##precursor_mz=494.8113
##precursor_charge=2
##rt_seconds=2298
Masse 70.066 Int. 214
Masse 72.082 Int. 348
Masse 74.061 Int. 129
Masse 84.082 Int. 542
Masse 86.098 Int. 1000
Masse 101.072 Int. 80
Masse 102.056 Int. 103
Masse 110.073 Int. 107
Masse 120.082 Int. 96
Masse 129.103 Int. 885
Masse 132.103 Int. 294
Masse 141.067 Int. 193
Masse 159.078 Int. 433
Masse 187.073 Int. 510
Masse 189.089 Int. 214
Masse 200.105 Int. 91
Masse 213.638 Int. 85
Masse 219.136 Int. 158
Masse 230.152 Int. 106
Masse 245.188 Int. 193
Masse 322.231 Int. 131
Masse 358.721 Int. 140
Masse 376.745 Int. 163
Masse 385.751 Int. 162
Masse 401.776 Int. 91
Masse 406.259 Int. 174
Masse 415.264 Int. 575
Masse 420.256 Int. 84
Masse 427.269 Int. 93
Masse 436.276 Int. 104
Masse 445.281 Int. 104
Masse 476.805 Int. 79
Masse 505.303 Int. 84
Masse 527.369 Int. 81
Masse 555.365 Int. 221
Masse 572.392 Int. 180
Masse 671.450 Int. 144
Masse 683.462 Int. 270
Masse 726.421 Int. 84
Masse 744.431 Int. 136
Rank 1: GETKKTVIL 90%
Calculated mass: 987.5964 Da
Mass error: +11.7 ppm
Matched intensity: 46%
Protein's organism: Homo sapiens
Neutral mass: 987.608 Da
Assignments:
- 72.082: immonium V
- 74.061: immonium T
- 84.082: immonium K-NH3
- 86.098: immonium L/I
- 102.056: immonium E
- 132.103: y1
- 159.078: a2
- 187.073: b2
- 230.152: TK internal
- 245.188: y2
- 401.776: y7++
- 420.256: b8-H2O++
- 726.421: b7-H2O
- 744.431: b7

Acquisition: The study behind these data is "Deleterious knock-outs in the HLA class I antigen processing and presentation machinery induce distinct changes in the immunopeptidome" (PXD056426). The sample under study is from Homo sapiens. Conditions of this sample: strain: HAP1; material: cultured cells; extract: HLA class I immunopeptides (W6/32 immunoprecipitation). The samples were not digested with a protease. Fragmentation: HCD; instrument: Q Exactive HF.